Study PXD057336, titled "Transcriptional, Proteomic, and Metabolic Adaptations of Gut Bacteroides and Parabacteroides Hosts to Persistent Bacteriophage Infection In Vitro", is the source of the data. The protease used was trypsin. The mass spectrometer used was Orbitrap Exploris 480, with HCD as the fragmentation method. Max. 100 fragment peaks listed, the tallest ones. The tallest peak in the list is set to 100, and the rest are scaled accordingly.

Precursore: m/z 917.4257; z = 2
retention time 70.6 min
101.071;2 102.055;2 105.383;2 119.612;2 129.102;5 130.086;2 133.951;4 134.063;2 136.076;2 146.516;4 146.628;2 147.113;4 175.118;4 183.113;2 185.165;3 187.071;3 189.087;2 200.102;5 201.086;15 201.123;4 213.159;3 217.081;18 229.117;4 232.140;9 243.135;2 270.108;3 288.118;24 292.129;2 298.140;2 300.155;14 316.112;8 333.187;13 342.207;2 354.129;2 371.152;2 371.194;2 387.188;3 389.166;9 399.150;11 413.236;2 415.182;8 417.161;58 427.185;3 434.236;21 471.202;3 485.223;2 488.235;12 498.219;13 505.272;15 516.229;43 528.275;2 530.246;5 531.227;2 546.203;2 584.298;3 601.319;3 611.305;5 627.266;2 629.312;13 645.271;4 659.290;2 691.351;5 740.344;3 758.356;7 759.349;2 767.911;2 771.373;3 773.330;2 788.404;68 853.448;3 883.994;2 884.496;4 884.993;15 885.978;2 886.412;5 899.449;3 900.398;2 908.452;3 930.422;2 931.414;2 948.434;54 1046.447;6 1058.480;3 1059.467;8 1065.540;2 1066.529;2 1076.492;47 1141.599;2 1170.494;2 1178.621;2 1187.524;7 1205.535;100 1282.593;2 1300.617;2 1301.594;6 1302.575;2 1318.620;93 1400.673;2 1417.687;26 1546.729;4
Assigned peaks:
ion	m/z
y10+	1205.535
y11+	1318.620
y7+	788.404
b4+	417.161
y8+	948.434
y9+	1076.492
b5+	516.229
y12+	1417.687
b3+	288.118
y4+	434.236
b2+	217.081
y5+	505.272
int(AE)	201.086
int(AEV)	300.155
b6+	629.312
b5-H2O+	498.219
y3+	333.187
a5+	488.235
b4-H2O+	399.150
a4+	389.166
y2+	232.140
int(DAE)	316.112
int(DAEV)	415.182
y9-NH3+	1059.467
y10-H2O+	1187.524
b7+	758.356
b9+	1046.447
y11-NH3+	1301.594
y6+	691.351
b8+	886.412
b6-H2O+	611.305
int(EV-CO)	201.123
y13+	1546.729
int(EV)	229.117
y1+	175.118
b7-H2O+	740.344
int(VI-CO)	185.165
int(DA)	187.071
b3-H2O+	270.108
int(VI)	213.159
y7-NH3+	771.373
y9-H2O+	1058.480
a6+	601.319
int(AEVI)	413.236
a2+	189.087
int(IEQ)	371.194
y8-NH3+	931.414
imm. Q	101.071
int(IE)	243.135
y11-H2O+	1300.617
y8-H2O+	930.422
imm. E	102.055
Ranking:
- TDAEVIEQC(cam)PWATTGR [99%]
Mods: carbamidomethylation on C9
Formula: C77H120N22O28S
Theoretical neutral mass: 1832.8363 Da
Bonds covered: 14 of 15
Precursor neutral mass: 1832.837 Da